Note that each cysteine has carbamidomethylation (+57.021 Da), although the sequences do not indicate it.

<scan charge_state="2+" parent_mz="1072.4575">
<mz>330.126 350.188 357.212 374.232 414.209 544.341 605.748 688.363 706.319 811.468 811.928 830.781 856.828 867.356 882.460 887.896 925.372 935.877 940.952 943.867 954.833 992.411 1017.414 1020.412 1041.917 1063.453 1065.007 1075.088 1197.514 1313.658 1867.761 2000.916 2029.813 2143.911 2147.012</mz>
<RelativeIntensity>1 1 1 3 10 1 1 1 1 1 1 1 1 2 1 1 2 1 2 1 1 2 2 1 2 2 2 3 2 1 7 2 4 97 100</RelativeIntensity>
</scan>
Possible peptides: {"LYHPECFMCSDCGLNLK": 0.90}
Modifications: only the fixed ones; Elemental formula: C91H138N24O28S4; Monoisotopic mass: 2142.8995 Da; Error: +0.4 ppm; Intensity explained: 46%; Source protein: PDZ and LIM domain protein 4 (Pdlim4, P70271); Species: Mus musculus; Order not shown by the fragments: L1-Y2, P4-F7, M8-C12, G13-K17
What each peak is: 2143.911 is parent+, 414.209 is b3+, 1867.761 is y15+, 1063.453 is parent-H2O++, 1197.514 is y10+, 925.372 is y15-H2O++, 544.341 is y5+, 357.212 is y3-NH3+

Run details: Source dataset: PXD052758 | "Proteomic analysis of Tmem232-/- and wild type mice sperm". Sample origin: Mus musculus. Proteolysis: trypsin. The mass spectrometer used for acquisition was timsTOF Pro. Note that fragments of known charge are reported as if singly charged.